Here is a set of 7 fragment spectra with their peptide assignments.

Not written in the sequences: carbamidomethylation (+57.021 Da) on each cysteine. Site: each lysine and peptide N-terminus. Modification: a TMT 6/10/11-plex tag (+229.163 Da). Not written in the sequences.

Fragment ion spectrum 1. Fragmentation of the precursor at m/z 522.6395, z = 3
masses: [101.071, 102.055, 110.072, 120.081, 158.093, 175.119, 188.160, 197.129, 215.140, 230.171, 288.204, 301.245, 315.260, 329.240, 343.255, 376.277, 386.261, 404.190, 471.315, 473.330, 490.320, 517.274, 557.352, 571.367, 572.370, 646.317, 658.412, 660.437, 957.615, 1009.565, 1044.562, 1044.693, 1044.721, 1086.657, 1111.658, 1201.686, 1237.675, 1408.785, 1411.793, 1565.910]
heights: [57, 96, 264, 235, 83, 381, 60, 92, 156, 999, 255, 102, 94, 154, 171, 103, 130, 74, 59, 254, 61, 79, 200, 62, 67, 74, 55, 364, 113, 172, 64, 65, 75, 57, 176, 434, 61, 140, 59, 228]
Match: VIDFSDGKAR [90%]
Fragment assignments:
y1: 175.119
y4: 660.437
y7: 1009.565
y9: 1237.675
b1: 329.240
b3: 557.352
y1-NH3: 158.093
a1: 301.245
prec: 1565.910
imm(F): 120.081
intact tag: 230.171

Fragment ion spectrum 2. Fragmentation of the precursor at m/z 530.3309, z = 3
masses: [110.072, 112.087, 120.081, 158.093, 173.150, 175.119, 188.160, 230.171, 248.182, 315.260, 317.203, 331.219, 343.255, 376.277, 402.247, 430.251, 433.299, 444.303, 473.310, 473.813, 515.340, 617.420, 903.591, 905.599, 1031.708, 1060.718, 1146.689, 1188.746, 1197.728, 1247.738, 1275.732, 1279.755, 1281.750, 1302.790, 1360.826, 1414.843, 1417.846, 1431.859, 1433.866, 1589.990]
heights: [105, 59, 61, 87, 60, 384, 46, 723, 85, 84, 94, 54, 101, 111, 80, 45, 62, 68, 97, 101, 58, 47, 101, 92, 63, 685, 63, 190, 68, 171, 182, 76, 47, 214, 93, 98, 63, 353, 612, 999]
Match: LTSGKLENLR [90%]
Fragment assignments:
y1: 175.119
y3: 402.247
b1: 343.255
b2: 444.303
b5++: 473.310
y1-NH3: 158.093
a1: 315.260
imm(R-NH3): 112.087
intact tag: 230.171
b5++ isotope: 473.813

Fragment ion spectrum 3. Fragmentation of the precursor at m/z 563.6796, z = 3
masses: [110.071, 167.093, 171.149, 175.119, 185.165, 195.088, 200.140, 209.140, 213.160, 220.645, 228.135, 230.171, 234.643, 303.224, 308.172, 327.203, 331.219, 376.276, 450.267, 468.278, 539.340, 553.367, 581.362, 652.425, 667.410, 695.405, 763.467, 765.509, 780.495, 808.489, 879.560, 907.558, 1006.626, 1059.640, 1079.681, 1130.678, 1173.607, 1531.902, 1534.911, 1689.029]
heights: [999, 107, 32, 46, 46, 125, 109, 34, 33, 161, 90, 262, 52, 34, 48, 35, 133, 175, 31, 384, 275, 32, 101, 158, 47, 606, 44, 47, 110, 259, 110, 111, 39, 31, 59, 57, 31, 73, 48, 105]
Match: QKCLAALASLR [90%]
Fragment assignments:
y1: 175.119
b5: 1059.640
b6: 1130.678
prec: 1689.029
intact tag: 230.171

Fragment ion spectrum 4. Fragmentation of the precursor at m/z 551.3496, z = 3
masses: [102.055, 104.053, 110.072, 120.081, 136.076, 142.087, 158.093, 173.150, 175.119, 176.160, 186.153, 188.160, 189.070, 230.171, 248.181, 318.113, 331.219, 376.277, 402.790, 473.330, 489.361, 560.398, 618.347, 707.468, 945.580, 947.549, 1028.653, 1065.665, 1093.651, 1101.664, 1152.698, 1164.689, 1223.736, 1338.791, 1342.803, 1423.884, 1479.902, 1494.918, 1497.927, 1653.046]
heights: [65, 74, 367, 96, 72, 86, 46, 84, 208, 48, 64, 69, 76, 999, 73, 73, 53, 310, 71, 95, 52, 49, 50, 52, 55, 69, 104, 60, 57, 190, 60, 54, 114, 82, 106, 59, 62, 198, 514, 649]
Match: TQEKFALK [90%]
Fragment assignments:
y1: 376.277
y2: 489.361
y3: 560.398
y4: 707.468
b1: 331.219
b4: 945.580
imm(E): 102.055
imm(F): 120.081
intact tag: 230.171

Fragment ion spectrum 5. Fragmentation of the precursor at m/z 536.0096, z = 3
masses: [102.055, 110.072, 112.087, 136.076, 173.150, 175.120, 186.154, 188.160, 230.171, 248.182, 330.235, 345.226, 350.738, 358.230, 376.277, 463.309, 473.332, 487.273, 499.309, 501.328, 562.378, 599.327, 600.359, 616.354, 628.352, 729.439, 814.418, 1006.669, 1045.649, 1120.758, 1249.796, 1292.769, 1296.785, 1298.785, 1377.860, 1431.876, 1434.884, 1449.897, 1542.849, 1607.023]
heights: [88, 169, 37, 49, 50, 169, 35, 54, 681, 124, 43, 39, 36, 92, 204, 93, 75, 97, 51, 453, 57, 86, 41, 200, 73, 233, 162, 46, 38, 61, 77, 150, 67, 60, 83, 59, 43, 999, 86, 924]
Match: QELSKVSK [90%]
Fragment assignments:
y1: 376.277
y2: 463.309
y3: 562.378
y5: 1006.669
b1: 358.230
b2: 487.273
b3: 600.359
a1: 330.235
imm(E): 102.055
intact tag: 230.171

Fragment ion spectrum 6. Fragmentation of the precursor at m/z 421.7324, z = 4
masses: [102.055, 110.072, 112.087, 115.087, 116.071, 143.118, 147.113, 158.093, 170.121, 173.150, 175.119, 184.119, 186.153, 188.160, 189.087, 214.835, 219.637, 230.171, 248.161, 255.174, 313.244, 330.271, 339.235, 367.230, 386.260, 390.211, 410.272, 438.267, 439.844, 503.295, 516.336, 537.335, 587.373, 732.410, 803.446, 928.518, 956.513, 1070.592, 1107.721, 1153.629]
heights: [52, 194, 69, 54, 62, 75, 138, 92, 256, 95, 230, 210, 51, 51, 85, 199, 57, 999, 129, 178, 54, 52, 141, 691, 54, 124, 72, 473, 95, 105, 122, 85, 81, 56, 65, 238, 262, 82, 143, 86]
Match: SAGGRPGSGPQLGTGR [90%]
Fragment assignments:
y1: 175.119
y4: 390.211
y5: 503.295
b9: 956.513
y1-NH3: 158.093
a9: 928.518
imm(R-NH3): 112.087
intact tag: 230.171

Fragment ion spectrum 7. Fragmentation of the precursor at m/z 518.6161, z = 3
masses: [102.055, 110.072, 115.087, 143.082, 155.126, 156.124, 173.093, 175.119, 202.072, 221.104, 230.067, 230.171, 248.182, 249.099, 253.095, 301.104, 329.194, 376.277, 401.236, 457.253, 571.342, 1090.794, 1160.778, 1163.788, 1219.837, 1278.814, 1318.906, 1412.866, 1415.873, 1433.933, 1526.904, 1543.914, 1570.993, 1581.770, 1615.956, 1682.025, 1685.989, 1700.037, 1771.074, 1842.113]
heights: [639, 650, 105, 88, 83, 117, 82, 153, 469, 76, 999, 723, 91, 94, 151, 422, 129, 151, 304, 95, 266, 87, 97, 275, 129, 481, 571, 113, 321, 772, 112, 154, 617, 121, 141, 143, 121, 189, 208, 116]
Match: GNLGAGNGNLQGPR [90%]
Fragment assignments:
y1: 175.119
y3: 329.194
y4: 457.253
b2: 401.236
b4: 571.342
intact tag: 230.171

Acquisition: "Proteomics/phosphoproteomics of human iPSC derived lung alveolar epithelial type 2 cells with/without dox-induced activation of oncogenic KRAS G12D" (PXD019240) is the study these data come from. Species: Homo sapiens. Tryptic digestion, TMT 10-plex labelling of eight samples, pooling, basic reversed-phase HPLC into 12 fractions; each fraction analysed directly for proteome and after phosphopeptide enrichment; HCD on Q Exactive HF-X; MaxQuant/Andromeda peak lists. Enzymatic digestion was performed using trypsin. Spectra from Q Exactive HF-X. The software merged each recognised isotope cluster into one peak at charge 1.